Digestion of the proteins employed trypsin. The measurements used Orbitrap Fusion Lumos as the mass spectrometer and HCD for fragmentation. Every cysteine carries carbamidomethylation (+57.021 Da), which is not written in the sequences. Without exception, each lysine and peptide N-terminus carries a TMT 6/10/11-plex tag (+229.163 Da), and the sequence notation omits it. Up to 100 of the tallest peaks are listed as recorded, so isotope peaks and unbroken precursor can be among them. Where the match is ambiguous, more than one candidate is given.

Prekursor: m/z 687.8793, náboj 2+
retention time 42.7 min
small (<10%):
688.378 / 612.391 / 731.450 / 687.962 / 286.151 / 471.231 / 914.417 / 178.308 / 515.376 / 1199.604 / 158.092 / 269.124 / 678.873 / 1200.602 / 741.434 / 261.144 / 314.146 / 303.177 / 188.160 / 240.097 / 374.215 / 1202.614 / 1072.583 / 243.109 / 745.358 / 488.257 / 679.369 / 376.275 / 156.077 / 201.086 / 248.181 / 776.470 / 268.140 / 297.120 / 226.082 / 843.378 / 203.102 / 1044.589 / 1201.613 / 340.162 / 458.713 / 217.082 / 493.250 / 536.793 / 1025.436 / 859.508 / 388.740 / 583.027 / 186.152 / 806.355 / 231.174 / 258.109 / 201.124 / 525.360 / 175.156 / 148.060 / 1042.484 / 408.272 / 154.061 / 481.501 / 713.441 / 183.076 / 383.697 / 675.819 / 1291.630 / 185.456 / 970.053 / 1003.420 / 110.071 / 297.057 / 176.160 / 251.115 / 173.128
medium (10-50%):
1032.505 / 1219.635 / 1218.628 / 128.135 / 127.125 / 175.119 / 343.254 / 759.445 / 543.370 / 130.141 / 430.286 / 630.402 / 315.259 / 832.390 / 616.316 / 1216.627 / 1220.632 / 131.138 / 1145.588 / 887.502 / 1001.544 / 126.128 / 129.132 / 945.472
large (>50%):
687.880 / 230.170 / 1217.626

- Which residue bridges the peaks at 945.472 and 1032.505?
  Gap: 87.033 | Match: serine (S) | Residue mass: 87.032

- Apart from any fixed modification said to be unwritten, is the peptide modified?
  None to report.

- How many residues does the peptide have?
  Length: 10 residues.

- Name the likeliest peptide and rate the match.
  1. LSISEQNAQR, almost certain, 99%

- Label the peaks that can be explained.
  126.13  reporter
127.13  reporter
128.14  reporter
129.13  reporter
130.14  reporter
131.14  reporter
158.09  y1-NH3
173.13  int(SI-CO)
175.12  y1
201.12  int(SI)
217.08  int(SE)
230.17  cleaved tag
231.17  cleaved tag 13C
240.10  int(EQ-H2O)
243.11  int(QN)
258.11  int(EQ)
286.15  y2-NH3
303.18  y2
314.15  int(QNA)
315.26  a1
343.25  b1
374.22  y3
430.29  b2
471.23  y4-NH3
488.26  y4
515.38  a3
525.36  b3-H2O
543.37  b3
612.39  b4-H2O
616.32  y5
630.40  b4
678.87  parent-H2O^2
679.37  parent-H2O^2 13C
687.88  parent^2
688.38  parent^2 13C
731.45  a5
741.43  b5-H2O
745.36  y6
759.45  b5
832.39  y7
859.51  a6
887.50  b6
945.47  y8
1001.54  b7
1032.51  y9
1044.59  a8
1072.58  b8

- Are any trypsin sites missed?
  No, none.

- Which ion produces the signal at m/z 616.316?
  m/z 616.316 is identified as y5, representing the last 5 residues (QNAQR), charge 1+.